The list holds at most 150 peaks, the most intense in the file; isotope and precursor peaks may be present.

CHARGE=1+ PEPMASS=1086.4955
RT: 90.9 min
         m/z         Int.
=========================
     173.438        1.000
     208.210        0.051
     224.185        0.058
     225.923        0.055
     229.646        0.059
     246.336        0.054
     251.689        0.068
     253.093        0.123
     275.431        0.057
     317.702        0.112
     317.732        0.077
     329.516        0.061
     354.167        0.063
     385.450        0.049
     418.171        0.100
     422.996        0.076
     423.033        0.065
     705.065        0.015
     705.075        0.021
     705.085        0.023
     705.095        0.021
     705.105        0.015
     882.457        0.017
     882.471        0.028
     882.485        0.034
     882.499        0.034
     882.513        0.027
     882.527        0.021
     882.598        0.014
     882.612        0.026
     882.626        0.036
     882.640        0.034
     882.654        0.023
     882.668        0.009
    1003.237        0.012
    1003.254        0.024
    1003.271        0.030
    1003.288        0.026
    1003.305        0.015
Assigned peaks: 418.171: y3 | 354.167: b3
Candidates:
- [-17.0265]-QELLMAHDF 90%
Modified residues: cyclisation to pyroglutamate on the N-terminus | Monoisotopic mass: 1085.4852 Da | Precursor mass error: +2.8 ppm | Bond coverage: 2 of 8 | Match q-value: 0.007 | From protein: EH domain-containing protein 2 (EHD2, Q9NZN4) | Location: 360-368 | Taxon: Homo sapiens

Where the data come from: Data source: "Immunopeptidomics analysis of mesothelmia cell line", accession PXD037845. Source organism: Homo sapiens. HLA class I immunopeptidome of a patient-derived epithelioid mesothelioma cell line, explored to find candidate tumor antigens (cancer testis antigens, endogenous retrovirus-derived and modified peptides) for vaccines. HLA-I peptides were immunoprecipitated from one cell line and fractionated into 10 pooled RP-HPLC fractions, each analysed by LC-MS/MS. No protease digestion was performed before the peptides were measured. Measured on Orbitrap Fusion.